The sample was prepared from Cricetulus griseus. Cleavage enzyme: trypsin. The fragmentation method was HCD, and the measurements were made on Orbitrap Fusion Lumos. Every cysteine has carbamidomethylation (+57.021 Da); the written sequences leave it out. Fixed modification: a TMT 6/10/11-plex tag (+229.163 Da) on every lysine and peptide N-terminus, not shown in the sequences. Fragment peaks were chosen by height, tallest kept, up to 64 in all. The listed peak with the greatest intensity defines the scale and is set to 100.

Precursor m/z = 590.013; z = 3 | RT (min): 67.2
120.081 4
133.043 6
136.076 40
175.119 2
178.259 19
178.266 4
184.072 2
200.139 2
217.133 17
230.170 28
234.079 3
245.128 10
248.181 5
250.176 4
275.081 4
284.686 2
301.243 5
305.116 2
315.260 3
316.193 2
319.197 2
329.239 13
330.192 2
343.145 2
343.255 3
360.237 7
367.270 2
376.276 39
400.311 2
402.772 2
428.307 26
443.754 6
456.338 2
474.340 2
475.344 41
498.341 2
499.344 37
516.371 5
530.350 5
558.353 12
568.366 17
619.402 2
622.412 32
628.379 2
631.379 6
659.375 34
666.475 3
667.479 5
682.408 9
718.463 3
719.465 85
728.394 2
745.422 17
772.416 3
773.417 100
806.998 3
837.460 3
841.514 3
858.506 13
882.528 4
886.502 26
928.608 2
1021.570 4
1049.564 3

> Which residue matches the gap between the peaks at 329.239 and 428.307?
The gap equals 99.068 and corresponds to valine (V), which has a residue mass of 99.068.

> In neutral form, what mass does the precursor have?
1767.017 Da, where the mass equals 3 times (m/z − 1.00728).

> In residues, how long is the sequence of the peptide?
It contains 11 residues.

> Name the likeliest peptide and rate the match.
{"VVACNLYPFVK": "almost certain"}

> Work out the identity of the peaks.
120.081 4 imm(F)
133.043 6 imm(C(cam))
136.076 40 imm(Y)
175.119 2 ?
178.259 19 ?
178.266 4 ?
184.072 2 ?
200.139 2 ?
217.133 17 int. PF-CO
230.170 28 whole tag
234.079 3 ?
245.128 10 int. PF
248.181 5 ?
250.176 4 ?
275.081 4 int. CN
284.686 2 ?
301.243 5 a1
305.116 2 ?
315.260 3 ?
316.193 2 ?
319.197 2 ?
329.239 13 b1
330.192 2 ?
343.145 2 ?
343.255 3 ?
360.237 7 y4^2
367.270 2 ?
376.276 39 y1
400.311 2 a2
402.772 2 ?
428.307 26 b2
443.754 6 ?
456.338 2 ?
474.340 2 ?
475.344 41 y2
498.341 2 ?
499.344 37 b3
516.371 5 ?
530.350 5 ?
558.353 12 ?
568.366 17 ?
619.402 2 ?
622.412 32 y3
628.379 2 ?
631.379 6 a4
659.375 34 b4
666.475 3 ?
667.479 5 ?
682.408 9 ?
718.463 3 ?
719.465 85 y4
728.394 2 ?
745.422 17 a5
772.416 3 ?
773.417 100 b5
806.998 3 ?
837.460 3 ?
841.514 3 ?
858.506 13 a6
882.528 4 y5
886.502 26 b6
928.608 2 ?
1021.570 4 a7
1049.564 3 b7